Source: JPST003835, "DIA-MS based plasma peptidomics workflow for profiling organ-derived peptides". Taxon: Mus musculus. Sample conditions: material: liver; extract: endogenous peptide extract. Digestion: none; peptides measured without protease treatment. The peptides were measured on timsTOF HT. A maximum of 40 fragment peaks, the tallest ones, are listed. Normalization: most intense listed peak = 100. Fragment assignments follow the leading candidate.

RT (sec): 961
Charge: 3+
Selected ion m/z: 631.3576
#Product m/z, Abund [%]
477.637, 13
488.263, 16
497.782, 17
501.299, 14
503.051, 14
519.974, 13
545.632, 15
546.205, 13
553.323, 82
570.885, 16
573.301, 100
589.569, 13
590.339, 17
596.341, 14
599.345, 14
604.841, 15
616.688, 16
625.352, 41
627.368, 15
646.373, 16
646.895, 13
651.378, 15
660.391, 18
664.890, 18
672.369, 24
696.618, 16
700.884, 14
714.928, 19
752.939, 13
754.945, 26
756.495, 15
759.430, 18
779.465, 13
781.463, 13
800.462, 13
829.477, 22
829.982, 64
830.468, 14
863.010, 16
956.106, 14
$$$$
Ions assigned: b_9-H2O^2 = 488.26, y_15^3 = 553.32, y_5 = 573.30, p-H2O^3 = 625.35, b_12-H2O^2 = 651.38, b_12^2 = 660.39, y_6 = 672.37, y_7 = 800.46, y_15^2 = 829.48
Best candidate: AYTEVKTVTVKVPQKNS
Conf.: 0.90
Mods: none; Molecular formula: C84H142N22O27; Error: +5.0 ppm; Taxon: Mus musculus; Neutral mass: 1891.051 Da; Residues the ladder does not order: A1-Y2, T3-V10, P13-S17